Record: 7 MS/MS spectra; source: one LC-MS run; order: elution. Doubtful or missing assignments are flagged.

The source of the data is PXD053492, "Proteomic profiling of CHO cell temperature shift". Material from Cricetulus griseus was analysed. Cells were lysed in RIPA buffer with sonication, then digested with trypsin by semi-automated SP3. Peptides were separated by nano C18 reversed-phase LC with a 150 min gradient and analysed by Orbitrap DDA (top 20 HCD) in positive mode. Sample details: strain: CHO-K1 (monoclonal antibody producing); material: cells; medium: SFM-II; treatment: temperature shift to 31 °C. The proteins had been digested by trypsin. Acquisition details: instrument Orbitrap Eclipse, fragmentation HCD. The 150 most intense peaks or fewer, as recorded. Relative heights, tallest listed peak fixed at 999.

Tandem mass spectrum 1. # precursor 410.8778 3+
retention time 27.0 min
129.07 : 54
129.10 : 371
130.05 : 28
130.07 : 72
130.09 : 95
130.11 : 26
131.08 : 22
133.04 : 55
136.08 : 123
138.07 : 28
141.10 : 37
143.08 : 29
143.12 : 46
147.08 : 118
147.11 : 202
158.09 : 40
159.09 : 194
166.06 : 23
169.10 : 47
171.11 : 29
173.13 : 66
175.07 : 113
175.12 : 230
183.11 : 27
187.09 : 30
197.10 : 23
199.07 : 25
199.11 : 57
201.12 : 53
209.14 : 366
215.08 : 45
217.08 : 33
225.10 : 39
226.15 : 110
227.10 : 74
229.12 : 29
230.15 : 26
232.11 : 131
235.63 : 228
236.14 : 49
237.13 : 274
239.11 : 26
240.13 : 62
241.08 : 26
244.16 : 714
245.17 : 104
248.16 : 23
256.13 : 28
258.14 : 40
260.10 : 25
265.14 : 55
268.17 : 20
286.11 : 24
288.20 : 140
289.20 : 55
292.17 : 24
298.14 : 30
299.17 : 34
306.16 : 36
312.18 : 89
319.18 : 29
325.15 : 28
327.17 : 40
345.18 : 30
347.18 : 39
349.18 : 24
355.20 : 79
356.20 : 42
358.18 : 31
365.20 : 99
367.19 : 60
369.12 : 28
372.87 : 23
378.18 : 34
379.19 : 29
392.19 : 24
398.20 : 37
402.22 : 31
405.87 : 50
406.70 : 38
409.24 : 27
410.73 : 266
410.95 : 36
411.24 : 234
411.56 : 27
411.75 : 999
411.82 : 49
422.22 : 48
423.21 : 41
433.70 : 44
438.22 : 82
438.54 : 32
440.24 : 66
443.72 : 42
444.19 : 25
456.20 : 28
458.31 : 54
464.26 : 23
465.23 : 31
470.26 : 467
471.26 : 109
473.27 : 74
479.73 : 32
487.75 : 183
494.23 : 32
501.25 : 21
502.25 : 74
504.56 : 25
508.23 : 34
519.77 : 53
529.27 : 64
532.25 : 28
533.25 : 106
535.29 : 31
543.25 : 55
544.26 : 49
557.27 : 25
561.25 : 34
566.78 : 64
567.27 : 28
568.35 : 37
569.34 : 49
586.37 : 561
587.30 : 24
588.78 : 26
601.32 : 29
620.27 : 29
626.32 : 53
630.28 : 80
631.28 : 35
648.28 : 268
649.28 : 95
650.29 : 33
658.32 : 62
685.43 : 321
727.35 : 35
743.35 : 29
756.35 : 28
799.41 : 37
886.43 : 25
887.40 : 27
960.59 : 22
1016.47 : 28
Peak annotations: 129.10 = y1-H2O | 130.09 = y1-NH3 | 147.08 = a2 | 147.11 = y1 | 175.07 = b2 | 226.15 = y2-H2O | 235.63 = y4^2 | 236.14 = y4^2+i | 244.16 = y2 | 245.17 = y2+i | 286.11 = b3-H2O | 327.17 = int(SEK-H2O) | 345.18 = int(SEK) | 355.20 = y3-H2O | 356.20 = y3-H2O+i | 464.26 = y8^2 | 470.26 = y4 | 471.26 = y4+i | 494.23 = b9^2 | 519.77 = y9-H2O^2 | 533.25 = a5 | 561.25 = b5 | 630.28 = b6-H2O | 631.28 = b6-H2O+i | 648.28 = b6 | 649.28 = b6+i | 650.29 = b6+2i | 743.35 = b7-H2O | 799.41 = y7
Peptide call: SSEKESLPEPK (firm)
Calculated mass: 1229.6139 Da
Explained intensity: 32%
Bonds covered: 8 of 10
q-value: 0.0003
Another precursor seems to contribute: HVQGILR (2+, m/z 411.75): 175.12 = y1 | 237.13 = b2 | 288.20 = y2 | 458.31 = y4 | 535.29 = b5 | 586.37 = y5 | 685.43 = y6

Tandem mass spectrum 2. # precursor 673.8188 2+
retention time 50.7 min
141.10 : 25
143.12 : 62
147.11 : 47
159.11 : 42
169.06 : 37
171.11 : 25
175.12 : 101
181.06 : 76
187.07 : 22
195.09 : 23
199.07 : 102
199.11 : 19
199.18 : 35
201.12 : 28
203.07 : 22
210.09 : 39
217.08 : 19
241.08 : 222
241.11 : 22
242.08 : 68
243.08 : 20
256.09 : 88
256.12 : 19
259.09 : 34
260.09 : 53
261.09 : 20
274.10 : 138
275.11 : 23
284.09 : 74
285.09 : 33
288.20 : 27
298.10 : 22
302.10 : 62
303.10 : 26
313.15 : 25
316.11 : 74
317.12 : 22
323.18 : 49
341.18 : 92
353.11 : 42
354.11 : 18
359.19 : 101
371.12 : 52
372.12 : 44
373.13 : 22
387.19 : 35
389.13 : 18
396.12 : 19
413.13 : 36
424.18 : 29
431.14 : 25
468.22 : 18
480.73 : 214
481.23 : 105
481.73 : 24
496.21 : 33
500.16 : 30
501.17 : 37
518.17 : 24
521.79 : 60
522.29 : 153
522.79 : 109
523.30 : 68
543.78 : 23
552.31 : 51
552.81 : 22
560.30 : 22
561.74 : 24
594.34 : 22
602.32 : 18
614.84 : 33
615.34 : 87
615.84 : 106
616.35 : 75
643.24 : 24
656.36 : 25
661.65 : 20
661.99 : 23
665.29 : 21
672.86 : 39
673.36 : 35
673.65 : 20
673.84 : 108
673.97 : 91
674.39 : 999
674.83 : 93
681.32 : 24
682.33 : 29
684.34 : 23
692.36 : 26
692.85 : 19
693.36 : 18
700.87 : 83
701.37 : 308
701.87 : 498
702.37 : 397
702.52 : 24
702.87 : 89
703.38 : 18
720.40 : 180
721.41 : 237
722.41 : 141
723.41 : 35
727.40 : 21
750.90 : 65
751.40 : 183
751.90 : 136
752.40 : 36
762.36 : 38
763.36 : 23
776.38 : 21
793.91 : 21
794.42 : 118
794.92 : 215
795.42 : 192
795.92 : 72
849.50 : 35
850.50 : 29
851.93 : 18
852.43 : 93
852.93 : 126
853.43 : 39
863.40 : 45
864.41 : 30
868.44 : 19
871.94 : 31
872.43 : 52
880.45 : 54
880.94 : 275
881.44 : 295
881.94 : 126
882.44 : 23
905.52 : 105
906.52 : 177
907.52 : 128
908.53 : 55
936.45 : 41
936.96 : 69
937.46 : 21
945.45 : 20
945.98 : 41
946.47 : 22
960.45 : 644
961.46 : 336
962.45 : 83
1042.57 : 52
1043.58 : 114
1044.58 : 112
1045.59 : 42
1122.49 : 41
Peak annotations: 175.12 = y1 | 199.07 = b2-H2O | 217.08 = b2 | 256.09 = b3-H2O | 274.10 = b3 | 275.11 = b3+i | 288.20 = y2 | 359.19 = a4 | 387.19 = b4 | 480.73 = y8^2 | 481.23 = y8^2+i | 481.73 = y8^2+2i | 602.32 = y5 | 762.36 = y6 | 763.36 = y6+i | 863.40 = y7 | 864.41 = y7+i | 960.45 = y8 | 961.46 = y8+i
Peptide call: ESGIPTC(cam)QGELR (firm)
Calculated mass: 1345.6296 Da
Explained intensity: 18%
Bonds covered: 8 of 11
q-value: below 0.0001

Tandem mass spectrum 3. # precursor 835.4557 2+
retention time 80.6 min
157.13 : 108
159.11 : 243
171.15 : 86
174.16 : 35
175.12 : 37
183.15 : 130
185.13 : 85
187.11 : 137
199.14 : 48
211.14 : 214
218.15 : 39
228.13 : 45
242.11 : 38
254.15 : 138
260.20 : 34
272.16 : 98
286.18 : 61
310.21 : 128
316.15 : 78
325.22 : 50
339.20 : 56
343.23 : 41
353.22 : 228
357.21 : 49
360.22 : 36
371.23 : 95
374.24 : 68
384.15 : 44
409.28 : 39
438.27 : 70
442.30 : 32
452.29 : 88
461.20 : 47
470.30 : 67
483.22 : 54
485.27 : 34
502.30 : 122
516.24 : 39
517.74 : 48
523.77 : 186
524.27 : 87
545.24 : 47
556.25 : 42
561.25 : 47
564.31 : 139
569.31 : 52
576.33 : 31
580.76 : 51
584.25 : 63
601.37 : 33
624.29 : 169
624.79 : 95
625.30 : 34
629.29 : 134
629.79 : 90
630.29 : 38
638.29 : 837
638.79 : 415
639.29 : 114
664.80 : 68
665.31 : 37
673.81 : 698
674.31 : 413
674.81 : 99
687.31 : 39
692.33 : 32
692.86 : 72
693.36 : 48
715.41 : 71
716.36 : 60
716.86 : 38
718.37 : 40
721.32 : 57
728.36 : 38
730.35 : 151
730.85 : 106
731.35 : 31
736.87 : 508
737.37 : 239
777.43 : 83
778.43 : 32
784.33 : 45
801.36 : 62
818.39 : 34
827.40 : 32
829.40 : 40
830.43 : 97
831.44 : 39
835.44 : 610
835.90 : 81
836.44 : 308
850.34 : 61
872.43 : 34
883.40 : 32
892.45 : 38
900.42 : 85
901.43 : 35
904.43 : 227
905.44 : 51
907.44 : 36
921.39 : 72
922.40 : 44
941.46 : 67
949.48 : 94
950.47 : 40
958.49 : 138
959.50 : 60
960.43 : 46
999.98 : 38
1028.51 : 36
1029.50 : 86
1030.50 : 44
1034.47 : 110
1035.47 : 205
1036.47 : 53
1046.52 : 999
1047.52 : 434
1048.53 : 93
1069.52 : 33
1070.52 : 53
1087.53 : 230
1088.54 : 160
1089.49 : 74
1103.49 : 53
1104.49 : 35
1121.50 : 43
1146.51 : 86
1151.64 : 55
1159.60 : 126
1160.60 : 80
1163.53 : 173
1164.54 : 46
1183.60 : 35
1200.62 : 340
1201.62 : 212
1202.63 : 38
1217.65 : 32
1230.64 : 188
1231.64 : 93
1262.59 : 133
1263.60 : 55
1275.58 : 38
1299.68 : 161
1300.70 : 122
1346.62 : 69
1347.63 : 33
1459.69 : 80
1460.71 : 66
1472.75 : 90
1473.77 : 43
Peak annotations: 157.13 = a2 | 185.13 = b2 | 254.15 = b3-H2O | 260.20 = y2 | 272.16 = b3 | 286.18 = int(SVV) | 343.23 = a4 | 353.22 = b4-H2O | 357.21 = y3-NH3 | 371.23 = b4 | 374.24 = y3 | 442.30 = a5 | 452.29 = b5-H2O | 470.30 = b5 | 485.27 = y4-NH3 | 502.30 = y4 | 601.37 = y5 | 715.41 = y6 | 830.43 = y7 | 831.44 = y7+i | 941.46 = y8-NH3 | 958.49 = y8 | 959.50 = y8+i | 1069.52 = y9-H2O | 1087.53 = y9 | 1088.54 = y9+i | 1183.60 = y10-NH3 | 1200.62 = y10 | 1201.62 = y10+i | 1202.63 = y10+2i | 1299.68 = y11 | 1300.70 = y11+i
Peptide call: ALSVVLEQDNVQNLK (firm)
Calculated mass: 1668.9046 Da
Explained intensity: 19%
Bonds covered: 12 of 14
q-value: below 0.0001

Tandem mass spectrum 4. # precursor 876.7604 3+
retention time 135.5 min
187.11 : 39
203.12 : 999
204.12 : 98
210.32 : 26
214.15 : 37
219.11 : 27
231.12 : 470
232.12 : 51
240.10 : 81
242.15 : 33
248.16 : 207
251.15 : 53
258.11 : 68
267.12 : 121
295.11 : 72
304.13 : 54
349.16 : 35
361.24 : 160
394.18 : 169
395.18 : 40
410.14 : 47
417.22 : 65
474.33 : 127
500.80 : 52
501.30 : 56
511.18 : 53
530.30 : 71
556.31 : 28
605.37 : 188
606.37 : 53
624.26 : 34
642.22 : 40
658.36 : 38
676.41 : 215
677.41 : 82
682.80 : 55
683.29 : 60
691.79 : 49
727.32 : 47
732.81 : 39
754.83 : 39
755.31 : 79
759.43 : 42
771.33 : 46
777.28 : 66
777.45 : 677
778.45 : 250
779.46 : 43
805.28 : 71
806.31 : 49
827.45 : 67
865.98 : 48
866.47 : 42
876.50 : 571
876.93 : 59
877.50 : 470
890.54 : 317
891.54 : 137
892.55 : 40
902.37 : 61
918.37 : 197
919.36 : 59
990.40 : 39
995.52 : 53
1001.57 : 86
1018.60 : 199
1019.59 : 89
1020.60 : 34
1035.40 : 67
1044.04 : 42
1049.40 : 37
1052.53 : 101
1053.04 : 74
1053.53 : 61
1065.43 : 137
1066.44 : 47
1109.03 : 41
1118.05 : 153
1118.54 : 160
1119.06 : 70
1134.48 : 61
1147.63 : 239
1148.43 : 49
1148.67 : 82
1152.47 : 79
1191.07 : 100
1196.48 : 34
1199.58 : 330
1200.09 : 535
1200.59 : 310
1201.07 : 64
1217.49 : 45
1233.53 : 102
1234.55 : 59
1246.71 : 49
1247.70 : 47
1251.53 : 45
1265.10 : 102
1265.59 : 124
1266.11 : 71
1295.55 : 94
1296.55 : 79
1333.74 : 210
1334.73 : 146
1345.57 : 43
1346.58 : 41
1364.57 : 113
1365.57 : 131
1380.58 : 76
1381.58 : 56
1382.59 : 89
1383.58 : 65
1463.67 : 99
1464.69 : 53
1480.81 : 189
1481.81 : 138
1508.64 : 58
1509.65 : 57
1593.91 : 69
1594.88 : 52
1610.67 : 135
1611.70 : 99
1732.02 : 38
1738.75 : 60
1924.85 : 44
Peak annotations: 187.11 = int(SV) | 203.12 = a2 | 204.12 = a2+i | 214.15 = int(QI-CO) | 231.12 = b2 | 232.12 = b2+i | 240.10 = int(EQ-H2O) | 242.15 = int(QI) | 248.16 = y2 | 251.15 = int(HL) | 258.11 = int(EQ) | 267.12 = int(MY-CO) | 295.11 = int(MY) | 304.13 = int(TAM) | 361.24 = y3 | 394.18 = b3 | 395.18 = b3+i | 410.14 = int(YMD) | 474.33 = y4 | 500.80 = y9-H2O^2 | 501.30 = y9-NH3^2 | 511.18 = int(DEEH) | 605.37 = y5 | 606.37 = y5+i | 658.36 = y12-H2O^2 | 676.41 = y6 | 677.41 = y6+i | 682.80 = b11-H2O^2 | 691.79 = b11^2 | 759.43 = y7-H2O | 777.45 = y7 | 778.45 = y7+i | 779.46 = y7+2i | 865.98 = y15^2 | 890.54 = y8 | 1001.57 = y9-NH3 | 1018.60 = y9 | 1019.59 = y9+i | 1020.60 = y9+2i | 1035.40 = b8 | 1052.53 = y18^2 | 1109.03 = y19-H2O^2 | 1118.05 = y19^2 | 1147.63 = y10 | 1191.07 = b20^2 | 1199.58 = y20^2 | 1200.09 = y20^2+i | 1200.59 = y20^2+2i | 1246.71 = y11 | 1265.10 = y21^2 | 1265.59 = y21^2+i | 1266.11 = y21^2+2i | 1295.55 = b10 | 1296.55 = b10+i | 1333.74 = y12 | 1334.73 = y12+i | 1364.57 = b11-H2O | 1365.57 = b11-H2O+i | 1382.59 = b11 | 1383.58 = b11+i | 1480.81 = y13 | 1481.81 = y13+i | 1593.91 = y14 | 1610.67 = b13 | 1738.75 = b14
Peptide call: VMYMDEEHLFSVEQITAMLLTK (firm)
Calculated mass: 2627.2685 Da
Explained intensity: 67%
Bonds covered: 18 of 21
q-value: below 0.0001

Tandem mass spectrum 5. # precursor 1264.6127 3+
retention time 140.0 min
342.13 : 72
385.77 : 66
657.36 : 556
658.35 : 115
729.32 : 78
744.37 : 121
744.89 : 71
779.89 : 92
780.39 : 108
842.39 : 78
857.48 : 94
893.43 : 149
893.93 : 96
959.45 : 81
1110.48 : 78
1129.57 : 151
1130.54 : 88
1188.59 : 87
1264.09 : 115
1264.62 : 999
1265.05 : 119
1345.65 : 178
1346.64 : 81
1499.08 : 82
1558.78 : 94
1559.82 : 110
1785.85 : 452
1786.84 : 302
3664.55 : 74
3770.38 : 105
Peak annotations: 342.13 = int(PED) | 657.36 = y7 | 658.35 = y7+i | 729.32 = b7-H2O | 780.39 = y16^2 | 857.48 = y9 | 893.43 = y18^2 | 893.93 = y18^2+i | 1129.57 = y12 | 1188.59 = b11 | 1264.62 = parent^3 | 1345.65 = y14 | 1558.78 = b15 | 1785.85 = y18 | 1786.84 = y18+i
Peptide call: TGC(cam)VDLTITNLLEGAVAFMPEDVSEGSQSLPSASAPK (tentative)

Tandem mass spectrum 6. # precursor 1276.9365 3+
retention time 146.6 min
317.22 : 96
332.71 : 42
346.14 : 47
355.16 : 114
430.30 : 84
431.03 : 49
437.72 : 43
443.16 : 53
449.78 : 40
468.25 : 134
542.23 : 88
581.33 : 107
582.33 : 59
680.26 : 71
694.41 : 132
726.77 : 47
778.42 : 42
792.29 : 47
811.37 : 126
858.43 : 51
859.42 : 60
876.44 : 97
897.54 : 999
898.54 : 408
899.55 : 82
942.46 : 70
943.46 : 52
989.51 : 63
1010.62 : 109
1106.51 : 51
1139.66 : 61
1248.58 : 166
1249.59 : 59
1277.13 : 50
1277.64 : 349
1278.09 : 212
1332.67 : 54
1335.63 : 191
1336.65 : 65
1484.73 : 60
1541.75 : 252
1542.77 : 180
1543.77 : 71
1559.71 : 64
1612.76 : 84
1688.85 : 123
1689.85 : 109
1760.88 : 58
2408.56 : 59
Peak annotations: 317.22 = y3 | 355.16 = int(PQE) | 430.30 = y4 | 468.25 = int(EIPQ) | 581.33 = int(PQELL) | 582.33 = int(PQELL)+i | 694.41 = int(PQELLL) | 858.43 = b8-H2O | 859.42 = b8-NH3 | 876.44 = b8 | 897.54 = y8 | 898.54 = y8+i | 899.55 = y8+2i | 989.51 = b9 | 1010.62 = y9 | 1139.66 = y10 | 1484.73 = y13 | 1541.75 = y14 | 1688.85 = y15 | 1689.85 = y15+i
Peptide call: FTASIENILDNLEDMDFTAFGDDDEIPQELLLGK (good)
Calculated mass: 3827.7975 Da
Explained intensity: 56%
Bonds covered: 10 of 33
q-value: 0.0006

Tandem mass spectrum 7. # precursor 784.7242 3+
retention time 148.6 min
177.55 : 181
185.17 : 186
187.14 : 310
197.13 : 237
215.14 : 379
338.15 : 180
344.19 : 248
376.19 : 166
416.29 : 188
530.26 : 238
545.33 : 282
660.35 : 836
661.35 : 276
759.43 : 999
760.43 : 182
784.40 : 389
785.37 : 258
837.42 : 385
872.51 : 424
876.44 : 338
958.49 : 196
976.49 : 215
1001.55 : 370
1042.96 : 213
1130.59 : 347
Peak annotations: 187.14 = a2 | 197.13 = b2-H2O | 215.14 = b2 | 344.19 = b3-H2O | 416.29 = y4 | 545.33 = y5 | 660.35 = y6 | 661.35 = y6+i | 759.43 = y7 | 760.43 = y7+i | 837.42 = y14-H2O^2 | 872.51 = y8 | 976.49 = b8 | 1001.55 = y9 | 1130.59 = y10
Peptide call: ITFLDAWEVM(ox)EELVDEGLVK (good)
Calculated mass: 2351.1607 Da
Explained intensity: 71%
Bonds covered: 9 of 19
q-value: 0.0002